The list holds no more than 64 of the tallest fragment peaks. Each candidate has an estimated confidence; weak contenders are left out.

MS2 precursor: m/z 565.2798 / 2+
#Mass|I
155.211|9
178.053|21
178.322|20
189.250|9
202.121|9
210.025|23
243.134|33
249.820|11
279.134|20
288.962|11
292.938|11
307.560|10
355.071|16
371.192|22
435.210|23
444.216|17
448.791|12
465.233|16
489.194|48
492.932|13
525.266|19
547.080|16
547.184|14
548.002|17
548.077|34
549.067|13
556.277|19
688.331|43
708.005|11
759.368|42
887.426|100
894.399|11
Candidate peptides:
1) IEQAYGSFSK (prob. 90%)
Mods: none
Formula: C51H76N12O17
Mass error: -0.1 ppm
Intensity explained: 46%
Bonds covered: 4 of 9
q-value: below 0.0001
Order not shown by the fragments: I1-E2, G6-K10
Matched peaks:
525.266	y5
688.331	y6
759.368	y7
887.426	y8
444.216	y8^2
243.134	b2
371.192	b3
435.210	y8-H2O^2
556.277	precursor-H2O^2

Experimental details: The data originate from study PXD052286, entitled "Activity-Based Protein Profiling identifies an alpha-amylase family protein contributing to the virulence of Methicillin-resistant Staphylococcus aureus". The sample analysed here came from Staphylococcus aureus. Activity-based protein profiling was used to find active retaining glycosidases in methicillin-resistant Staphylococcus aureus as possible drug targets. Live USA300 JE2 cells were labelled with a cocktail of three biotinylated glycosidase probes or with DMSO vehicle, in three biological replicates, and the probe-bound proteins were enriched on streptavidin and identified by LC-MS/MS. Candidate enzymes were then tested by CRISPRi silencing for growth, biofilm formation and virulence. Live cells labelled with biotinylated probes (2 µM) or DMSO, lysed in RIPA, streptavidin enrichment, on-bead trypsin digestion, C18 cleanup; nanoLC C18 60 min gradient, Orbitrap Exploris 480 DDA Top20; Proteome Discoverer 2.5. Sample conditions: strain: USA300 JE2; material: cells; medium: tryptic soy agar with 100 mM MgCl2; time: 24 h growth; extract: streptavidin enrichment of probe-labelled proteins. Proteins were digested with trypsin. The peptide ions were fragmented by CID.